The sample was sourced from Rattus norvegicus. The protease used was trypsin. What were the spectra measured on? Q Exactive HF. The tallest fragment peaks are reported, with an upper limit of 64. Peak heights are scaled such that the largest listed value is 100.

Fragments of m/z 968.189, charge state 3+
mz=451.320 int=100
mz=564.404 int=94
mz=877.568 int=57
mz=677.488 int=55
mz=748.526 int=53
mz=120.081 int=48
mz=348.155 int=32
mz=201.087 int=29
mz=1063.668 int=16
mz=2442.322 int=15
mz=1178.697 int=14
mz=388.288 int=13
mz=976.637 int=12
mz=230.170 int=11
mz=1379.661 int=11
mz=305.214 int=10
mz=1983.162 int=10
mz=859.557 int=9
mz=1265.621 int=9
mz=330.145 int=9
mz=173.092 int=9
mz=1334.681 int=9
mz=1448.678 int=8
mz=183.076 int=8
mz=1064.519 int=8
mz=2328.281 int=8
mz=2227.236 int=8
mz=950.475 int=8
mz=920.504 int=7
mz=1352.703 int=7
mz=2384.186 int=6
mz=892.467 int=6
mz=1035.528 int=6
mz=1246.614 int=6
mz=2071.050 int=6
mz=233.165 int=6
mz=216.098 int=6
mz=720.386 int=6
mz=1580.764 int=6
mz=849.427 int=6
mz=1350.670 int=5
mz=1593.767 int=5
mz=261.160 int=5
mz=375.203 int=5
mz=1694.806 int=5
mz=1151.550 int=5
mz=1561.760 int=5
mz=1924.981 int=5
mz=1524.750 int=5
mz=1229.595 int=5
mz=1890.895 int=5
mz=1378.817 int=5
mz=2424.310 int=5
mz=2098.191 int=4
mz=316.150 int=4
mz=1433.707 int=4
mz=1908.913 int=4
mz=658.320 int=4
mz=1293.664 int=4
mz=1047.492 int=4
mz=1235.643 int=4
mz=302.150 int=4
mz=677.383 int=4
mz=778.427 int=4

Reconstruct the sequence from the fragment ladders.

From precursor m/z 968.189 and charge 3+, the neutral mass comes to 2901.545 Da.

y series, reading in from the C-terminus, initial value water plus a proton (19.018):
y1 451.320: +432.302 = K(+304.21)
y2 564.404: +113.084 = L/I
y3 677.488: +113.084 = L/I
y4 748.526: +71.038 = A
y5 877.568: +129.042 = E
y6 976.637: +99.069 = V
y7 1063.668: +87.031 = S
y8 1178.697: +115.029 = D
y10 1378.817: +200.120 = a gap (could be L/I + S, or T + V, in either order)
y ion 1983.162: +604.345 = a gap that this step does not resolve
y ion 2098.191: +115.029 = D
y ion 2227.236: +129.045 = E
y ion 2328.281: +101.045 = T
y ion 2442.322: +114.041 = N
Interval from the last y ion to the full peptide (MH+): 460.23 = a gap that this step does not resolve

With a proton (1.007) as the starting point, the b ladder from the N-terminus reads:
b2 201.087: +200.080 = a gap (could be A + E, in either order)
b3 348.155: +147.068 = F
b ion 1352.703: +1004.548 = a gap that this step does not resolve
b ion 1524.750: +172.047 = a gap (could be D + G, in either order)

The complement of y 2442.322 lies 113.08 from b 348.155: L/I
The complement of y 1983.162 lies 432.31 from b 1352.703: K(+304.21)

Together the steps give [gap 200.080]FLNTEDK(tmtpro)[gap 172.047][gap 200.120]DSVEALLK(tmtpro), with each open stretch written as its mass. L stands for leucine or isoleucine, which have the same mass.

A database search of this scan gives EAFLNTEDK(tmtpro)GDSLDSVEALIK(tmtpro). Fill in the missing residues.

200.080 Da is EA, whose residues add up to 200.080.
172.047 Da is GD, whose residues add up to 172.048.
200.120 Da is SL, whose residues add up to 200.116.
The peptide's calculated mass is 2901.547 Da.

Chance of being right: 99%
Fragment ions: imm. F 120.081 | a2 173.092 | b2-H2O 183.076 | b2 201.087 | internal NT 216.098 | internal FL-CO 233.165 | internal FL 261.160 | tag ion 305.214 | internal DSL 316.150 | b3-H2O 330.145 | b3 348.155 | internal FLN 375.203 | y1 451.320 | y2 564.404 | b6-H2O 658.320 | internal EDK(tmtpro) 677.383 | y3 677.488 | internal DK(tmtpro)GD 720.386 | y4 748.526 | internal TEDK(tmtpro) 778.427 | y5-H2O 859.557 | y5 877.568 | y6 976.637 | y7 1063.668 | y8 1178.697 | b9-H2O 1334.681 | b9 1352.703 | y10 1378.817 | b11 1524.750 | b12-H2O 1593.767 | b15-H2O 1908.913 | y13 1983.162 | y14 2098.191 | y15 2227.236 | y16 2328.281 | y17-H2O 2424.310 | y17 2442.322